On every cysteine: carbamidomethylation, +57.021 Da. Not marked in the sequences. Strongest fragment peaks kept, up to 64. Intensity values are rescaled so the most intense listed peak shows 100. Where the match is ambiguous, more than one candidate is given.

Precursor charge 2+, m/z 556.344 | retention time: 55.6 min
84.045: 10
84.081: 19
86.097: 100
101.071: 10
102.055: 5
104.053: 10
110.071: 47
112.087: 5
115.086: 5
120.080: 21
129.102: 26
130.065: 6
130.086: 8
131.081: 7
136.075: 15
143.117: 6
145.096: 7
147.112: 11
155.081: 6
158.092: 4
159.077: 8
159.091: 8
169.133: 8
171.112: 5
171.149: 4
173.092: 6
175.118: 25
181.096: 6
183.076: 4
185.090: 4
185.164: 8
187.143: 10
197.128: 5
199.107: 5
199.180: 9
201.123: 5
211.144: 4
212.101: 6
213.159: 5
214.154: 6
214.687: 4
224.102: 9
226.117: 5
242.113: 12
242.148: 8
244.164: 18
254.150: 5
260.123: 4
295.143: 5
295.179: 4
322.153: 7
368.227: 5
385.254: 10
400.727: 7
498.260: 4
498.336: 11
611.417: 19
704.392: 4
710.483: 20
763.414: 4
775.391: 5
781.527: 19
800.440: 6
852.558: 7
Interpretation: GTTAAVLLPLR, probability 99%
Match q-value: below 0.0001; Source protein: histidine kinase (NITMOv2_2688, A0A0K2GDR7); Position in protein: 907-917; Residues the ladder does not order: G1-T2, P9-L10
Fragment matches:
ion	m/z
imm. L/I	86.097
imm. R-17	112.087
a2	131.081
y1-17	158.092
b2	159.077
y1	175.118
b3-18	242.113
int AAV	242.148
b3	260.123
y3-17	368.227
y3	385.254
y4	498.336
y5	611.417
y6	710.483
y7	781.527
y8	852.558

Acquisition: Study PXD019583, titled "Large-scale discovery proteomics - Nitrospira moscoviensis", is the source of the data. The sample is from Nitrospira moscoviensis. Recorded for this sample: run type: fraction series; strain: M-1; genome: NZ_CP011801.1; material: cells; medium: NOB mineral salts medium with nitrite; setting: membrane bioreactor, steady state; extract: soluble protein fraction, high pH reversed-phase fractionated; fraction: high pH fraction 6. For digestion, trypsin was used. Spectra from Q Exactive.